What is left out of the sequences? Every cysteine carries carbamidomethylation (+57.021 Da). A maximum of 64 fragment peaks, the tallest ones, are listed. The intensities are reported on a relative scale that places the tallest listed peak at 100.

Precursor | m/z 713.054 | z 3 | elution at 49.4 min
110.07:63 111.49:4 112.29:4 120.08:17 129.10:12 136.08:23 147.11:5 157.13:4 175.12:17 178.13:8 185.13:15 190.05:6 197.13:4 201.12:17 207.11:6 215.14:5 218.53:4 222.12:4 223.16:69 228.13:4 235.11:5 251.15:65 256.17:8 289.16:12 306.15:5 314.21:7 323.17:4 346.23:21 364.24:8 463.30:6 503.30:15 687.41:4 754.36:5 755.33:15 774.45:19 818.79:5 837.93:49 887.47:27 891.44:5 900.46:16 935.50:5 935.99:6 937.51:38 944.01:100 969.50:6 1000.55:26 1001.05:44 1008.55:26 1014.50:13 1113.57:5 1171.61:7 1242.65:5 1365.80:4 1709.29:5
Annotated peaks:
* 944.01 = y16^2+
* 223.16 = a2
* 251.15 = b2
* 110.07 = immonium H
* 837.93 = y14^2+
* 1001.05 = y17^2+ isotope
* 887.47 = y15^2+
* 1000.55 = y17^2+
* 346.23 = b3-H2O
* 175.12 = y1
* 120.08 = immonium F
* 185.13 = LA internal
* 289.16 = y2
* 364.24 = b3
* 463.30 = b4
* 215.14 = TL internal
* 935.50 = y16-NH3^2+
* 157.13 = LA-CO internal
* 197.13 = VP internal
Sequence: HLLVPERETLFNTLANNR
How sure: 90%
PTMs: none; Elemental formula: C94H153N29O28; Share of listed intensity explained: 63%; Organism: Homo sapiens; Observed mass: 2136.140 Da; Residues the ladder does not order: P5-N16

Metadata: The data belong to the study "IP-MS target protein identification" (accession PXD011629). Conditions of this sample: material: SDS-PAGE gel band of immunoprecipitate; treatment: immunoprecipitation with monoclonal antibody; extract: antibody pull-down, in-gel digest. Enzymatic digestion was performed using trypsin. Fragmented using HCD.